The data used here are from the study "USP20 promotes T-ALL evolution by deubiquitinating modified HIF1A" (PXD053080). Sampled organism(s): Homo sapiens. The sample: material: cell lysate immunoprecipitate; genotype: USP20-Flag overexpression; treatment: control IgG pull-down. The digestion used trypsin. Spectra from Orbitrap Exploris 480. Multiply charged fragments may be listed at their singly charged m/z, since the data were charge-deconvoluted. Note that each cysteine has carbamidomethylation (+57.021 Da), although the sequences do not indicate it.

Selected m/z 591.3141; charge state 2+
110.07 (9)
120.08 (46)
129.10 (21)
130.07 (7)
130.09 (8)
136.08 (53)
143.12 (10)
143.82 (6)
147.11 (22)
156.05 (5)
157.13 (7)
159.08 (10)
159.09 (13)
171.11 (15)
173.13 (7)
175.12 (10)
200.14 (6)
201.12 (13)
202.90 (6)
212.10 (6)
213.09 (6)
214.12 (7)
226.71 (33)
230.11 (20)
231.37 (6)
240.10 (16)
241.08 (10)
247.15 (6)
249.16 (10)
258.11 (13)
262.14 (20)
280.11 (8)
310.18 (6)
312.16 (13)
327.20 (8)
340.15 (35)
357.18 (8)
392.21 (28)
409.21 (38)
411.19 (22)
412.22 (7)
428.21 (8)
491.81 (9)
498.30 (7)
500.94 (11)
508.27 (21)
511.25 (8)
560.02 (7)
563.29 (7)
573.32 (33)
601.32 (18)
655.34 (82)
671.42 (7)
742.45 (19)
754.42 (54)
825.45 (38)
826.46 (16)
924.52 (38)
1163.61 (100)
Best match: QEVAVFVFDK (0.99)
Modifications: none
Error: +0.7 ppm
Organism: Homo sapiens
Neutral mass: 1180.614 Da
Stretches of unproven order: Q1-E2
Assigned peaks:
110.07 (9) unassigned
120.08 (46) imm. F
129.10 (21) y1-H2O
130.07 (7) unassigned
130.09 (8) y1-NH3
136.08 (53) unassigned
143.12 (10) VA-CO internal
143.82 (6) unassigned
147.11 (22) y1
156.05 (5) unassigned
157.13 (7) unassigned
159.08 (10) unassigned
159.09 (13) unassigned
171.11 (15) VA internal
173.13 (7) unassigned
175.12 (10) unassigned
200.14 (6) unassigned
201.12 (13) unassigned
202.90 (6) unassigned
212.10 (6) unassigned
213.09 (6) unassigned
214.12 (7) unassigned
226.71 (33) unassigned
230.11 (20) a2
231.37 (6) unassigned
240.10 (16) b2-H2O
241.08 (10) b2-NH3
247.15 (6) VF internal
249.16 (10) unassigned
258.11 (13) b2
262.14 (20) y2
280.11 (8) unassigned
310.18 (6) unassigned
312.16 (13) unassigned
327.20 (8) unassigned
340.15 (35) b3-NH3
357.18 (8) b3
392.21 (28) unassigned
409.21 (38) y3
411.19 (22) b4-NH3
412.22 (7) unassigned
428.21 (8) b4
491.81 (9) unassigned
498.30 (7) unassigned
500.94 (11) unassigned
508.27 (21) y4
511.25 (8) unassigned
560.02 (7) unassigned
563.29 (7) unassigned
573.32 (33) unassigned
601.32 (18) unassigned
655.34 (82) y5
671.42 (7) unassigned
742.45 (19) unassigned
754.42 (54) y6
825.45 (38) y7
826.46 (16) unassigned
924.52 (38) y8
1163.61 (100) unassigned